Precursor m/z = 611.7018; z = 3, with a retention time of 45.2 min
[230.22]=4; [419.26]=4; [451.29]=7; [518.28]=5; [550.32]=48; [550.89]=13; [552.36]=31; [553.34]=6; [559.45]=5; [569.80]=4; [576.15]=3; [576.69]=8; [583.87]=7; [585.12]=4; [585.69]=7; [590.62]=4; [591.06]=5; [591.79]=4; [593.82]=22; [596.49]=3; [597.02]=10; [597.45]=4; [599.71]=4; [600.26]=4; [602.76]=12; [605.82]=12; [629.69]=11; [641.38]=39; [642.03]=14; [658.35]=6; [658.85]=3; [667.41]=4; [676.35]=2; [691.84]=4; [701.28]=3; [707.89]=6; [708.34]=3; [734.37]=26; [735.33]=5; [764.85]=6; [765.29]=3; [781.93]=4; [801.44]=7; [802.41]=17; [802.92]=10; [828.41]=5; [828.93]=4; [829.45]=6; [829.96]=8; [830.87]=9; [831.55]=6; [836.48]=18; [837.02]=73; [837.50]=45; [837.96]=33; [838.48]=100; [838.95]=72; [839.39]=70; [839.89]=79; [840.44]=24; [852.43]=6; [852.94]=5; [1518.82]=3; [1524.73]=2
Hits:
1) (tmtpro)-NVTDK(tmtpro)DTK(tmtpro) (prob. 99%)
Mass error: +0.6 ppm
Bonds covered: 6 of 7
Protein match: Uncharacterized protein (KY5_4825c, A0A291QEH3)
Position in protein: 249-256
Species: Streptomyces formicae
Observed mass: 1832.084 Da
Stretches of unproven order: T3-D4
Fragment ions: b1+ at 419.26 | y1+ at 451.29 | b2+ at 518.28 | y4++ at 550.32 | y2+ at 552.36 | y2+ 13C at 553.34 | b5++ at 583.87 | precursor-H2O+++ at 605.82 | b6++ at 641.38 | y6++ at 658.35 | y3+ at 667.41 | b7++ at 691.84 | y7++ at 707.89 | b4+ at 734.37 | b4+ 13C at 735.33

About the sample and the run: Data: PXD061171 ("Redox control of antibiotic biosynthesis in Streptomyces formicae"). The sample was obtained from Streptomyces formicae. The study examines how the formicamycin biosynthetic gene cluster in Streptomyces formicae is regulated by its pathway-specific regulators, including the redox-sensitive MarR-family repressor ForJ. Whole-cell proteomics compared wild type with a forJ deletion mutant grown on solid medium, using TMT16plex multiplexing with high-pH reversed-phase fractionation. Digested with trypsin. MS instrument: Orbitrap Eclipse | fragmentation: CID. Fragments were measured at unit resolution, so match them within 0.5 m/z.